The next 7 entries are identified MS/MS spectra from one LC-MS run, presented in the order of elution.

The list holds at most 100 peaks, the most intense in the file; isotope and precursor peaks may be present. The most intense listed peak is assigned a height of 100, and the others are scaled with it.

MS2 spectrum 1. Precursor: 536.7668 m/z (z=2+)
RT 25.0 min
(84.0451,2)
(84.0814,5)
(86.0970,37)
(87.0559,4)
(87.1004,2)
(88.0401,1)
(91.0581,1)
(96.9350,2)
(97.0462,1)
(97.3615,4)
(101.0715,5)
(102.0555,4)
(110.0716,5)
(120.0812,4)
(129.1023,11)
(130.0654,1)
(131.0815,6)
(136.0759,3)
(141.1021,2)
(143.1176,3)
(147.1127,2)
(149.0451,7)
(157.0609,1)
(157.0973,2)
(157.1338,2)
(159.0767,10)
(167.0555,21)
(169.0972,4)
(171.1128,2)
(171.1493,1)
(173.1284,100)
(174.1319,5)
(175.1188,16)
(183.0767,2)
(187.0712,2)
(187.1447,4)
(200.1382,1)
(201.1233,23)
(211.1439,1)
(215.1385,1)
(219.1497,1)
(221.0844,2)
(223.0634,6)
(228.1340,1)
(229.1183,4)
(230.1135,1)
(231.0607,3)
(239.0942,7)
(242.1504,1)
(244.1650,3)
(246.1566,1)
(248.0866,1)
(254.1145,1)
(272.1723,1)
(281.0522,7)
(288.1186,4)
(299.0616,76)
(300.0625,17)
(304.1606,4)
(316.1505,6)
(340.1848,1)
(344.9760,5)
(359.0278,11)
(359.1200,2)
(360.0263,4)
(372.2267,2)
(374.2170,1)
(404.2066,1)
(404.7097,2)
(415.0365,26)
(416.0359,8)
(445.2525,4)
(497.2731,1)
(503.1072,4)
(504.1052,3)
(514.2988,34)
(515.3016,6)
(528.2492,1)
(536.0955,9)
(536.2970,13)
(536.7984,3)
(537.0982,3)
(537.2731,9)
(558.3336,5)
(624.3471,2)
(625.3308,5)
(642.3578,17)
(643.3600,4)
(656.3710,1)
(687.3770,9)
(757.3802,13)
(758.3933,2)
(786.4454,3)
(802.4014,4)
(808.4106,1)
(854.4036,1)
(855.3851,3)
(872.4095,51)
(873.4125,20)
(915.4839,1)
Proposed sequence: SLDDQPLER, probability 0.99
Mods: none
Elemental formula: C44H73N13O18
Protein's organism: Paracoccus denitrificans
Peak identities:
175.1188: y1
304.1606: y2
514.2988: y4
642.3578: y5
757.3802: y6
872.4095: y7
201.1233: b2
316.1505: b3
497.2731: y4-NH3
624.3471: y5-H2O
625.3308: y5-NH3
854.4036: y7-H2O
855.3851: y7-NH3
173.1284: a2
528.2492: parent-NH3++
211.1439: PL internal
229.1183: LD internal
231.0607: DD internal
340.1848: PLE internal
359.1200: DDQ internal
84.0451: immonium E-H2O
86.0970: immonium L/I
88.0401: immonium D
101.0715: immonium Q
102.0555: immonium E
87.1004: immonium L/I isotope
174.1319: a2 isotope
515.3016: y4 isotope
643.3600: y5 isotope
873.4125: y7 isotope

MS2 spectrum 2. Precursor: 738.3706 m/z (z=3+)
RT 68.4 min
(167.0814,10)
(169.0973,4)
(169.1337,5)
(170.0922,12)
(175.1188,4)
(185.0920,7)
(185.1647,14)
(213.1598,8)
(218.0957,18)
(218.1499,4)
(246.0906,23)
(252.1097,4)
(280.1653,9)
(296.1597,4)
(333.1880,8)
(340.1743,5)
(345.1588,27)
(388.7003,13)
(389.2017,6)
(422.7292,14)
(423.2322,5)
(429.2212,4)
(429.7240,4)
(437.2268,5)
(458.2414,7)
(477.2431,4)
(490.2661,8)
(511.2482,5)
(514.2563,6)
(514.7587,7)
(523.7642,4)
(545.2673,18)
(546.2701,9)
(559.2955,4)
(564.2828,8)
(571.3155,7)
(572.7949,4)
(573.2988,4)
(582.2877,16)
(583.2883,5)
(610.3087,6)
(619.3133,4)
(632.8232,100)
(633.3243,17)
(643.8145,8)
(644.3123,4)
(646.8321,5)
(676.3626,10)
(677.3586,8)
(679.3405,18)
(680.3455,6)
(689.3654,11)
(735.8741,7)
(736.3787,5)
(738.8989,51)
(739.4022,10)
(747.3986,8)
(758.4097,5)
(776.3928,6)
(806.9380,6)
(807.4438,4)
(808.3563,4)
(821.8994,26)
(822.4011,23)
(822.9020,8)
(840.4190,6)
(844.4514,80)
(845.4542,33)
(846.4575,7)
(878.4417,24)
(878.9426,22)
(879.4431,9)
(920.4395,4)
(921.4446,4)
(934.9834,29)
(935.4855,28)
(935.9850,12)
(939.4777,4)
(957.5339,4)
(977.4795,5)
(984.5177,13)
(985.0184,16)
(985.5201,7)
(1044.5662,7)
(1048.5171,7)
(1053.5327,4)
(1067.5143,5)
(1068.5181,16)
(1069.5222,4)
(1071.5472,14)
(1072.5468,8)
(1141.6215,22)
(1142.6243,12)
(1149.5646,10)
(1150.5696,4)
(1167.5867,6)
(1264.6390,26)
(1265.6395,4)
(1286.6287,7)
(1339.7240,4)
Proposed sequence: NMVLIGDALHTAHYSIGSGTR, probability 0.90
Mods: none
Elemental formula: C95H153N29O30S
Protein's organism: Paracoccus denitrificans
Peak identities:
175.1188: y1
333.1880: y3
477.2431: y5
840.4190: y8
977.4795: y9
1048.5171: y10
1149.5646: y11
1286.6287: y12
643.8145: y12++
735.8741: y14++
821.8994: y16++
878.4417: y17++
934.9834: y18++
984.5177: y19++
246.0906: b2
345.1588: b3
458.2414: b4
573.2988: y6-NH3
610.3087: b12-NH3++
218.0957: a2
423.2322: ALHT internal
644.3123: y12++ isotope
736.3787: y14++ isotope
822.4011: y16++ isotope
822.9020: y16++ 2nd isotope
878.9426: y17++ isotope
879.4431: y17++ 2nd isotope
935.4855: y18++ isotope
935.9850: y18++ 2nd isotope
985.0184: y19++ isotope
985.5201: y19++ 2nd isotope
1150.5696: y11 isotope
Another precursor seems to contribute: APGQLDPPPPTPSLPASLETAR [z=3] - b2 169.0973, b6 582.2877, y6 676.3626, b7 679.3405, y7 747.3986, b8 776.3928, y8 844.4514, y9 957.5339, y10 1044.5662, b11 1071.5472, y11 1141.6215, y13 1339.7240

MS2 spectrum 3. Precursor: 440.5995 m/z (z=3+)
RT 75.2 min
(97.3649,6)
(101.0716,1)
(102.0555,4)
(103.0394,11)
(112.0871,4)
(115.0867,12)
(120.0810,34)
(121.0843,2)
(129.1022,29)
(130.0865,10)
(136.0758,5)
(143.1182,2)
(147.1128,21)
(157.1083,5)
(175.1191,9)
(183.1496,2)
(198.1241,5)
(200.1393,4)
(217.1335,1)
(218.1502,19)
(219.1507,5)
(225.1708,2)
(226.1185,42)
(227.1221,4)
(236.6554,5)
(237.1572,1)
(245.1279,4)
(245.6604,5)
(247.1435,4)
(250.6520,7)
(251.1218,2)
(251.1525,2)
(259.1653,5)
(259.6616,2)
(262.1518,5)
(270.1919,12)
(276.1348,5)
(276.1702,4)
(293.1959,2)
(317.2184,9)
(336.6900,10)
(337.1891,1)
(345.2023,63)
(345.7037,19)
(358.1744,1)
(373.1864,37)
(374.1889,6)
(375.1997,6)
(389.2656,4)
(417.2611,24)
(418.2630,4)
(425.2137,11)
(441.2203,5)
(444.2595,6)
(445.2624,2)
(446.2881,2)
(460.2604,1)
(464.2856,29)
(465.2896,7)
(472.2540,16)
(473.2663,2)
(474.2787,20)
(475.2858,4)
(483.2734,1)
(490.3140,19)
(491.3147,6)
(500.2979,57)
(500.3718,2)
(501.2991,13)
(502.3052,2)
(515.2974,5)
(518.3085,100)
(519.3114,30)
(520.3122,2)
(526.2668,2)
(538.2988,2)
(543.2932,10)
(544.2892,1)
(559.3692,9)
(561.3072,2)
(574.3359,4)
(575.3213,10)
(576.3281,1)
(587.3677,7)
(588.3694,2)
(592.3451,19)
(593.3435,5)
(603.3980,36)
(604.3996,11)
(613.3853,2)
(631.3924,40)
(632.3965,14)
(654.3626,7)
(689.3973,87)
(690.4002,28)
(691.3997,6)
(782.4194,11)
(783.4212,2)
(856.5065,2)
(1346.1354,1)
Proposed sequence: RLFTLPQFVAK, probability 0.99
Mods: none
Elemental formula: C64H102N16O14
Protein's organism: Paracoccus denitrificans
Peak identities:
147.1128: y1
218.1502: y2
317.2184: y3
464.2856: y4
592.3451: y5
689.3973: y6
345.2023: y6++
270.1919: b2
417.2611: b3
518.3085: b4
631.3924: b5
856.5065: b7
129.1022: y1-H2O
130.0865: y1-NH3
200.1393: y2-H2O
575.3213: y5-NH3
336.6900: y6-NH3++
500.2979: b4-H2O
250.6520: b4-H2O++
613.3853: b5-H2O
389.2656: a3
490.3140: a4
603.3980: a5
198.1241: PQ-CO internal
219.1507: FV-CO internal
226.1185: PQ internal
247.1435: FV internal
276.1348: QF internal
373.1864: PQF internal
375.1997: QFV internal
472.2540: PQFV internal
543.2932: PQFVA internal
101.0716: immonium Q
112.0871: immonium R-NH3
120.0810: immonium F
121.0843: immonium F isotope
227.1221: PQ internal isotope
251.1525: b4-H2O++ isotope
337.1891: y6-NH3++ isotope
345.7037: y6++ isotope
374.1889: PQF internal isotope
418.2630: b3 isotope
465.2896: y4 isotope
491.3147: a4 isotope
501.2991: b4-H2O isotope
502.3052: b4-H2O 2nd isotope
519.3114: b4 isotope
520.3122: b4 2nd isotope
576.3281: y5-NH3 isotope
593.3435: y5 isotope
604.3996: a5 isotope
632.3965: b5 isotope
690.4002: y6 isotope
691.3997: y6 2nd isotope

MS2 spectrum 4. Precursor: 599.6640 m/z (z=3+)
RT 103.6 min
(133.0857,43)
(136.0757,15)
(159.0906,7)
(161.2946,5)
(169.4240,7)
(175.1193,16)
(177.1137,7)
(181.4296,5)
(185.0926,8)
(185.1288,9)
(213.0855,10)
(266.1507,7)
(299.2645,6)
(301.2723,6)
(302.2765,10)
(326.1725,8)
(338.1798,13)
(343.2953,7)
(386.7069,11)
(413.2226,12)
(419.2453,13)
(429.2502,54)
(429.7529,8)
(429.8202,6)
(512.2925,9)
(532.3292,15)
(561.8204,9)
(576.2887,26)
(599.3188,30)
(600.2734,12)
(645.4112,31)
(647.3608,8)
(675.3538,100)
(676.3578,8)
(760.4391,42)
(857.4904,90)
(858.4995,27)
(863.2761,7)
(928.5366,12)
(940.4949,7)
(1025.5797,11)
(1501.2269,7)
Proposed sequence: VPMALYPPAPDLLLMR, probability 0.99
Mods: none
Elemental formula: C84H137N19O20S2
Peak identities:
175.1193: y1
419.2453: y3
532.3292: y4
645.4112: y5
760.4391: y6
857.4904: y7
429.2502: y7++
928.5366: y8
1025.5797: y9
561.8204: y10++
512.2925: b5
675.3538: b6
940.4949: b9
647.3608: a6
185.0926: PD-CO internal
185.1288: AL internal
213.0855: PD internal
266.1507: PPA internal
326.1725: PDL internal
413.2226: PMAL internal
576.2887: PMALY internal
136.0757: immonium Y
429.7529: y7++ isotope
676.3578: b6 isotope
858.4995: y7 isotope

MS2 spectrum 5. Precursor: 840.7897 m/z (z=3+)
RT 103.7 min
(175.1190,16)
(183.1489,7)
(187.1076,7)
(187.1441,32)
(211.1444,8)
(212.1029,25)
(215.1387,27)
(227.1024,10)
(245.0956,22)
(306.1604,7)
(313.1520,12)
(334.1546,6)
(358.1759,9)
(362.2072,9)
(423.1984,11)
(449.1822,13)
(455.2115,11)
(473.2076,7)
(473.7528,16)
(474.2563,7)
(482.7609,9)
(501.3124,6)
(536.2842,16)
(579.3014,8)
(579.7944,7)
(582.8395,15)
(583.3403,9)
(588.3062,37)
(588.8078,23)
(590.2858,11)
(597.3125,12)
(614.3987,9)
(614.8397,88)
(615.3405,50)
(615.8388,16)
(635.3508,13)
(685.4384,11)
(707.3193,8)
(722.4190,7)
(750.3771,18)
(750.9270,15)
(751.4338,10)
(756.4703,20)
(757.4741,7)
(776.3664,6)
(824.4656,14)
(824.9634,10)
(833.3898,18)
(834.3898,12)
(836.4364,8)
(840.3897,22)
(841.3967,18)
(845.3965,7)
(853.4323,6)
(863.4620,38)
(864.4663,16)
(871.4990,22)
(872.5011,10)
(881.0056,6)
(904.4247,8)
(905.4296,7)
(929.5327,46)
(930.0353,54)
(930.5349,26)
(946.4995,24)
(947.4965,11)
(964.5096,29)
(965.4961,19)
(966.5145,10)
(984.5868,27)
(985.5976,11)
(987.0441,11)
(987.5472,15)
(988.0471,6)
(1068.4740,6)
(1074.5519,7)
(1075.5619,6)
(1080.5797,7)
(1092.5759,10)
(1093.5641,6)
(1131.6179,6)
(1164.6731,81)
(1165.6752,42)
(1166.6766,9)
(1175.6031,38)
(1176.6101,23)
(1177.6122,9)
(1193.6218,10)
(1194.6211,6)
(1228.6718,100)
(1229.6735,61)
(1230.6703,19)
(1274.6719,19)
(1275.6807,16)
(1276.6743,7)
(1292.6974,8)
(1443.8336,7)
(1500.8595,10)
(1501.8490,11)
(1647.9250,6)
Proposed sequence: TIFWDPLFGPTAAYSRPQLLVK, probability 0.90; else NGIHIVDLTQTVPM[Oxidation]LDAALQVVR isolated at M+1, probability 0.05
Mods: none
Elemental formula: C122H182N28O30
Protein's organism: Paracoccus denitrificans
Peak identities, assuming the first:
1443.8336: y13
722.4190: y13++
1500.8595: y14
750.9270: y14++
1647.9250: y15
824.4656: y15++
881.0056: y16++
929.5327: y17++
987.0441: y18++
215.1387: b2
362.2072: b3
187.1441: a2
751.4338: y14++ isotope
824.9634: y15++ isotope
930.0353: y17++ isotope
930.5349: y17++ 2nd isotope
987.5472: y18++ isotope
988.0471: y18++ 2nd isotope

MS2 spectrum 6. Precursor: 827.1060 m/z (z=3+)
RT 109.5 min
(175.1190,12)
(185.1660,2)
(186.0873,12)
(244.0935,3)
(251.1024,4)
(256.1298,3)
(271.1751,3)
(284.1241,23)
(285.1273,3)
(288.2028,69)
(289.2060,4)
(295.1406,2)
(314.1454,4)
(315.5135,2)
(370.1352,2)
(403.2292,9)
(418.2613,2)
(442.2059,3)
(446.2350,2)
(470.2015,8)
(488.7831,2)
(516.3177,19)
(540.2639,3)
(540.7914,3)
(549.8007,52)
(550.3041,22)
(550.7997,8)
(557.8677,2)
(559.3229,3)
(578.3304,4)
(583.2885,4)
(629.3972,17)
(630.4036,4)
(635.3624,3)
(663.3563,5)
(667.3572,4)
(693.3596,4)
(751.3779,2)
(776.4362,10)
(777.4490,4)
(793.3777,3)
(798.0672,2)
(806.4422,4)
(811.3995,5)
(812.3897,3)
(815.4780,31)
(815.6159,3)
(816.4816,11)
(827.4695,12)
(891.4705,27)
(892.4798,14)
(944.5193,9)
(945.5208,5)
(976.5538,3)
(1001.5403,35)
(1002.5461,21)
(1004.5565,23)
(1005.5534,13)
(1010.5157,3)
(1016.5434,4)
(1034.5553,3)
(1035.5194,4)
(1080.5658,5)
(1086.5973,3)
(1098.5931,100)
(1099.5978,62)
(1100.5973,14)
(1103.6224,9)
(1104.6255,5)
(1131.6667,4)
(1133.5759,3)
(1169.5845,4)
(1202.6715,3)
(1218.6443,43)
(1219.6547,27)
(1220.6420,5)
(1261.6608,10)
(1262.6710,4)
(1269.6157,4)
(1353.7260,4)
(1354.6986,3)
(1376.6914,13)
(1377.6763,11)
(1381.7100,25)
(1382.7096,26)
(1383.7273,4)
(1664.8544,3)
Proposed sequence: GQQVLHLDIVDYPGEWLLDLR, probability 0.99
Mods: none
Elemental formula: C114H175N29O33
Protein's organism: Paracoccus denitrificans
Peak identities:
175.1190: y1
288.2028: y2
403.2292: y3
516.3177: y4
629.3972: y5
815.4780: y6
944.5193: y7
1001.5403: y8
1098.5931: y9
549.8007: y9++
1261.6608: y10
1376.6914: y11
186.0873: b2
314.1454: b3
663.3563: b6
776.4362: b7
891.4705: b8
446.2350: b8++
1004.5565: b9
1103.6224: b10
1218.6443: b11
1381.7100: b12
271.1751: y2-NH3
540.7914: y9-H2O++
1086.5973: b10-NH3
635.3624: a6
976.5538: a9
284.1241: PGE internal
470.2015: PGEW internal
583.2885: PGEWL internal
285.1273: PGE internal isotope
289.2060: y2 isotope
550.3041: y9++ isotope
630.4036: y5 isotope
816.4816: y6 isotope
892.4798: b8 isotope
945.5208: y7 isotope
1002.5461: y8 isotope
1005.5534: b9 isotope
1099.5978: y9 isotope
1100.5973: y9 2nd isotope
1104.6255: b10 isotope
1219.6547: b11 isotope
1262.6710: y10 isotope
1382.7096: b12 isotope

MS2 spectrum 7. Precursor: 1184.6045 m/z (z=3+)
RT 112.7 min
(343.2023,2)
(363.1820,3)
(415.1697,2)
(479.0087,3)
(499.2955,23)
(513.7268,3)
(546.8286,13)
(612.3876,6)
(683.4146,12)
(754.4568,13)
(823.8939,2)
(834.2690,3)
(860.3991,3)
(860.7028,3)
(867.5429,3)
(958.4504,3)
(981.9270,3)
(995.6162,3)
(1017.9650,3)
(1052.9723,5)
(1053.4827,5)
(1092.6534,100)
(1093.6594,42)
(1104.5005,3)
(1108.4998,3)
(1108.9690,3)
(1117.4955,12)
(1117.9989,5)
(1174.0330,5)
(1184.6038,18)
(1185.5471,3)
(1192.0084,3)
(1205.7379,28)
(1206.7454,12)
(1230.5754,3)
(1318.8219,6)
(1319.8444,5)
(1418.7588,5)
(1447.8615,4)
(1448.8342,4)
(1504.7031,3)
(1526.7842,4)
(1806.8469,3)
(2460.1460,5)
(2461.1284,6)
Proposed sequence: GFGDQMAGRPSPFGVDVEDAAEILPQIAALPNLR, probability 0.90
Mods: none
Elemental formula: C157H247N43O49S
Protein's organism: Paracoccus denitrificans
Peak identities:
499.2955: y4
612.3876: y5
683.4146: y6
754.4568: y7
867.5429: y8
1092.6534: y10
546.8286: y10++
1205.7379: y11
1318.8219: y12
1447.8615: y13
1104.5005: b11
1504.7031: b15
981.9270: b19++
1052.9723: b21++
1117.4955: b22++
1174.0330: b23++
2460.1460: b24
1230.5754: b24++
1108.4998: b22-H2O++
1108.9690: b22-NH3++
1184.6038: parent+++
1053.4827: b21++ isotope
1093.6594: y10 isotope
1117.9989: b22++ isotope
1206.7454: y11 isotope

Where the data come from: Species of origin: Paracoccus denitrificans SD1. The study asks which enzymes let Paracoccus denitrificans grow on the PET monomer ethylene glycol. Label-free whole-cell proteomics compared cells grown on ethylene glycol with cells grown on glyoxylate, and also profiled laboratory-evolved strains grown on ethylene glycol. The sample: material: cells. Enzyme: trypsin. Recorded with HCD fragmentation (instrument: Orbitrap Exploris 480).